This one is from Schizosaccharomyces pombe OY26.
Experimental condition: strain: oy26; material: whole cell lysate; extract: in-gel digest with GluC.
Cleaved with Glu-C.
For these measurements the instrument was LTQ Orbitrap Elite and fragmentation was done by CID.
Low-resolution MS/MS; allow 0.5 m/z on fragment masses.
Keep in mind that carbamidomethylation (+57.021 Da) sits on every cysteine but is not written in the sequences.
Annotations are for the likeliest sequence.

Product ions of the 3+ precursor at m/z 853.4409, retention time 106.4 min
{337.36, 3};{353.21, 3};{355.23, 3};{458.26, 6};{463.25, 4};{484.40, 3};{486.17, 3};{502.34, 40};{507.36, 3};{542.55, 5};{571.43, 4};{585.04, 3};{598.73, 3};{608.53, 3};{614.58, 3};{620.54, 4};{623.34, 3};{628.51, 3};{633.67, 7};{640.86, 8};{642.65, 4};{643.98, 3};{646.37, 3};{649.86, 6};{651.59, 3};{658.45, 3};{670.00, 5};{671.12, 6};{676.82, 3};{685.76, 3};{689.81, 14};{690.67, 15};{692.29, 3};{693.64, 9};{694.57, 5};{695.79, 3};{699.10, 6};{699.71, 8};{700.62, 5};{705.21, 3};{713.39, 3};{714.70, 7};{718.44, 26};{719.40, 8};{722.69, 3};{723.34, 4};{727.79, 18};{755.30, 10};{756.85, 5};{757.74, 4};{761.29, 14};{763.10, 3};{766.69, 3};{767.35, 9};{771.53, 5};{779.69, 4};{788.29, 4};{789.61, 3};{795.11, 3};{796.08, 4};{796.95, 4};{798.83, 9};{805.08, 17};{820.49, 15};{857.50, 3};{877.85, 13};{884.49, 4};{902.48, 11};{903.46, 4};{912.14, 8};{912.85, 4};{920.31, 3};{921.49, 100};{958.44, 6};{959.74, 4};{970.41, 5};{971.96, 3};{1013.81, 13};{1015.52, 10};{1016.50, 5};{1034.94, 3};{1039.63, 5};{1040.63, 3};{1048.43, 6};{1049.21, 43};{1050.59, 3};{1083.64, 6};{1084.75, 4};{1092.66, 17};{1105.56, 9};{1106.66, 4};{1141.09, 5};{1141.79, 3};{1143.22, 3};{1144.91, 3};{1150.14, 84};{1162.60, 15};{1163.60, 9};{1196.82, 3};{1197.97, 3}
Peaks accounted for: 463.25 y4, 718.44 y7, 1105.56 y11, 1162.60 y12, 623.34 b5, 857.50 b7, 1083.64 b9, 1196.82 b10, 727.79 b13++, 877.85 b16++, 921.49 b17++, 902.48 y9-H2O, 719.40 y7 iso1, 903.46 y9-H2O iso1, 1084.75 b9 iso1, 1106.66 y11 iso1, 1163.60 y12 iso1, 1197.97 b10 iso1
Interpretation: M[+15.9949]KYLAAYLLLTVGGKDSPSASDIE, probability 0.99
Mods: oxidation on M1
Molecular formula: C114H184N26O38S
Error: +0.9 ppm
Matched intensity: 29%
Backbone bonds with an ion: 9 of 23
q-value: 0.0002
Taxon: Schizosaccharomyces pombe
Order not shown by the fragments: M1-A5, A6-Y7, T11-V12, G14-D16, P18-A20, S21-E24